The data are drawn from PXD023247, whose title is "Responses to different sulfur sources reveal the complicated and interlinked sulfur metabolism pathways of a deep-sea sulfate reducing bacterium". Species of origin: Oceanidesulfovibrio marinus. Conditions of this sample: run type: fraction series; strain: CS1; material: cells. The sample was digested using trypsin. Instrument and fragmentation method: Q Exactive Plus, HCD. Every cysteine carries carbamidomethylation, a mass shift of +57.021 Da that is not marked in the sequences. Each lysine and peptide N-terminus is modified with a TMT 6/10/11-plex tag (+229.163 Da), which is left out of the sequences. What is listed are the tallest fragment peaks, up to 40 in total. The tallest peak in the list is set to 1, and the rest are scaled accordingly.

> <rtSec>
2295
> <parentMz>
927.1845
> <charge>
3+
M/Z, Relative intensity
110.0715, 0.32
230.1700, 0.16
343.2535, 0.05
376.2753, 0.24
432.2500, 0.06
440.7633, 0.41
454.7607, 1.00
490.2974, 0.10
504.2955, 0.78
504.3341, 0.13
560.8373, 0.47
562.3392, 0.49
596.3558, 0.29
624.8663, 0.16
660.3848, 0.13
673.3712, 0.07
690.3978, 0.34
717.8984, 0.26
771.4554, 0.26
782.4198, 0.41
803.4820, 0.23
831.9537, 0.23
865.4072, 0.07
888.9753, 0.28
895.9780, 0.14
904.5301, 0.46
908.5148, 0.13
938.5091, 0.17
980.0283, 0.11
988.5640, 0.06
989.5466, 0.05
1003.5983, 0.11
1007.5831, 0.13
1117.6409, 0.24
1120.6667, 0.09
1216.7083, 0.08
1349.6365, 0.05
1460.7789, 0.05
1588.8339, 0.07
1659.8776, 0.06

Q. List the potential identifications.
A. IVTNNHVIAGADEVNVTLQGEK [0.99]

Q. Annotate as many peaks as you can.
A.
110.07: imm H
230.17: tag ion
343.25: b1
376.28: y1
454.76: b6++
504.30: b7++
560.84: b8++
562.34: y3
596.36: b9++
624.87: b10++
660.38: b11++
690.40: y4
717.90: b12++
771.46: b5
782.42: b13++
803.48: y5
831.95: b14++
888.98: b15++
904.53: y6
908.51: b6
938.51: b16++
980.03: b17-H2O++
1003.60: y7
1007.58: b7
1117.64: y8
1120.67: b8
1216.71: y9
1460.78: y11
1588.83: y13
1659.88: y14

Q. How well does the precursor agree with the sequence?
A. Calculation gives m/z 927.1833, hence an error of +1.3 ppm.

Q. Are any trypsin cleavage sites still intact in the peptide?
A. Missed cleavages: none.